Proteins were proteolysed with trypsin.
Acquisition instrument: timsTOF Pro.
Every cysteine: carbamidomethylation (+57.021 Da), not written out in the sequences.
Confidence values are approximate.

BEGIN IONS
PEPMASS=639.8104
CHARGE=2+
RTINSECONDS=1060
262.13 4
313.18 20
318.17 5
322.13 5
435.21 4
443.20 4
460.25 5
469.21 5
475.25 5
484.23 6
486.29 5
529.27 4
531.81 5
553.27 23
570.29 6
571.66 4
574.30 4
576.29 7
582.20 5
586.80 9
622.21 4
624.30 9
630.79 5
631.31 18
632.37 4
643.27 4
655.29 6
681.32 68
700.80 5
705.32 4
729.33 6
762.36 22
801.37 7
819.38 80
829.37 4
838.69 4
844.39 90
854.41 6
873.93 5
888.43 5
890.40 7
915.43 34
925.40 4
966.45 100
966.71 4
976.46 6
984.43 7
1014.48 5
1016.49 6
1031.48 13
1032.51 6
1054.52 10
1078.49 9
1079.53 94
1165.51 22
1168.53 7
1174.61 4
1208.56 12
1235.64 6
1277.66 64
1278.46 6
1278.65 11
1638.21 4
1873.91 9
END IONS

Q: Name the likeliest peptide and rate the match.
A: {"AQIFGGEGSEGVK": "high, 99%"}

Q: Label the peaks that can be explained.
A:
* 966.45 = y10
* 1079.53 = y11
* 819.38 = y9
* 762.36 = y8
* 313.18 = b3
* 631.31 = parent-NH3^2
* 576.29 = y6
* 801.37 = y9-H2O
* 460.25 = b4
* 829.37 = b9-H2O
* 574.30 = b6

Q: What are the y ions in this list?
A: y6, y8, y9, y10 and y11.

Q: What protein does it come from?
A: ESCRT-II complex subunit VPS25 (PDIGIT_LOCUS618, A0A9W4U1B1), residues 215 to 227.

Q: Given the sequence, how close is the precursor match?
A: Taking 639.8199 as the calculated m/z, the error equals -14.8 ppm.

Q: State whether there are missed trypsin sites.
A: Zero.